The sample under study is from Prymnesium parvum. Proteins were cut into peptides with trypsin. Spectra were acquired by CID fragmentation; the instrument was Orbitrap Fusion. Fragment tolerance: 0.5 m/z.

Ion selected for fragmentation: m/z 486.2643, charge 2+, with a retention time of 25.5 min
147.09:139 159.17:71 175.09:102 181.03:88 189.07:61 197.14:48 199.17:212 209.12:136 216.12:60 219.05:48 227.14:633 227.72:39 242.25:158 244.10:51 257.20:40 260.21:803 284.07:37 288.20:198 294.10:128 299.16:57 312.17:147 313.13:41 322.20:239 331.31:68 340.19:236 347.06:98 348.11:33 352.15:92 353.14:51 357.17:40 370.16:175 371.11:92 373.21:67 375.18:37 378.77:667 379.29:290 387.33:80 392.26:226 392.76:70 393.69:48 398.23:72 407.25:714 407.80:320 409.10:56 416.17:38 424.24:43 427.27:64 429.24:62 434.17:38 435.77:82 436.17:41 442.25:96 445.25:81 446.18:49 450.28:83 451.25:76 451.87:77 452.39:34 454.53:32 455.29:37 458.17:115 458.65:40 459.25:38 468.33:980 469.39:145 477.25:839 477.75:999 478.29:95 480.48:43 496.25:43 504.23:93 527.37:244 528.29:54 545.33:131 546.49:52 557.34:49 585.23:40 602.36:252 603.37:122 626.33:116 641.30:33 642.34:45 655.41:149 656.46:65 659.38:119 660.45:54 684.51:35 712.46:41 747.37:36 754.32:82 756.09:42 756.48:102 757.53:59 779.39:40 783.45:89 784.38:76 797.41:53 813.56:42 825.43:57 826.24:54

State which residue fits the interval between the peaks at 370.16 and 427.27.
Gap 57.11: glycine (G), residue mass 57.02.

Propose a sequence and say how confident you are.
* TGGPGGSAVIR, probability 0.99

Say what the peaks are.
b2 = 159.17 | y1 = 175.09 | b3 = 216.12 | y2 = 288.20 | b5-H2O = 352.15 | b5 = 370.16 | y8²⁺ = 378.77 | y3 = 387.33 | y9²⁺ = 407.25 | b6-H2O = 409.10 | b6 = 427.27 | y10²⁺ = 435.77 | y4 = 458.17 | precursor-H2O²⁺ = 477.25 | b7-H2O = 496.25 | y5-H2O = 527.37 | y5 = 545.33 | y5 isotope = 546.49 | b8 = 585.23 | y6 = 602.36 | y6 isotope = 603.37 | y7 = 659.38 | y7 isotope = 660.45 | y8 = 756.48 | y8 isotope = 757.53 | b10-H2O = 779.39 | b10 = 797.41 | y9 = 813.56

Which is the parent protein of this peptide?
Alpha-galactosidase (AB1Y20_019588, A0AB34JRG3), residues 378 to 388.

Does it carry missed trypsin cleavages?
No, none.

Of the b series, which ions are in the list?
b2, b3, b5, b6, b8 and b10.